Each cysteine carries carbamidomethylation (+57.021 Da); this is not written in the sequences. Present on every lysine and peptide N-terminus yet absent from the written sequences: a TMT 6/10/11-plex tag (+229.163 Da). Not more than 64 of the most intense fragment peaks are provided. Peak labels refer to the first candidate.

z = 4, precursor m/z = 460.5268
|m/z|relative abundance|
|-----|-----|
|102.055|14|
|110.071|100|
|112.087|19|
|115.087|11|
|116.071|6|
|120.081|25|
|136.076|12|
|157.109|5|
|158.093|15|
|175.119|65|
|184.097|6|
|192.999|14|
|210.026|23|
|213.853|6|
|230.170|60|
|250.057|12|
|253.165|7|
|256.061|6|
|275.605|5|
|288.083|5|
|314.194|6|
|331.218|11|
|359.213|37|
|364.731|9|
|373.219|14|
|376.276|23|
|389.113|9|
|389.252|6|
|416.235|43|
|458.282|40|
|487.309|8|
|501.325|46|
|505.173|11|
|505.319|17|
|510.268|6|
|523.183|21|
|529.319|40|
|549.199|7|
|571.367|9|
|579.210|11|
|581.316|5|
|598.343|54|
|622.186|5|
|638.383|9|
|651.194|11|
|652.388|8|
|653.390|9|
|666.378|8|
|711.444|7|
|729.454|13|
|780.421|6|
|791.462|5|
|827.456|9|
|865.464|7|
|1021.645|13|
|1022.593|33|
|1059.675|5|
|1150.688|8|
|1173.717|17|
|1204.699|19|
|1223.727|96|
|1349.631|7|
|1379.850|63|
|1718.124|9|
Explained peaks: 175.12 = y1 | 389.25 = y3 | 1059.68 = y7 | 1173.72 = y8 | 359.21 = b1 | 416.24 = b2 | 529.32 = b3 | 666.38 = b4 | 780.42 = b5 | 157.11 = y1-H2O | 158.09 = y1-NH3 | 331.22 = a1 | 501.33 = a3 | 638.38 = a4 | 102.06 = imm(E) | 110.07 = imm(H) | 112.09 = imm(R-NH3) | 230.17 = cleaved tag
Putative peptide: EGLHNAKEILTR, high, 99%
Formula: C75[13C]8H141N21[15N]2O23 | Matched intensity: 42% | Bonds covered: 7 of 11 | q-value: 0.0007 | Taxon: Homo sapiens | Order not shown by the fragments: A6-I9, L10-T11

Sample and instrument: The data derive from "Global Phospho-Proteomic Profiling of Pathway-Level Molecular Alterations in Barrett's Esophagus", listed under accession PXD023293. Sample origin: Homo sapiens. Experimental condition: material: esophageal biopsy; multiplexed: Barrett's esophagus, paired adjacent normal and non-Barrett's control biopsies. Protein cleavage by trypsin. The mass spectrometer used for acquisition was Q Exactive HF-X. Fragments with a clear isotope pattern were recalculated as singly charged ions.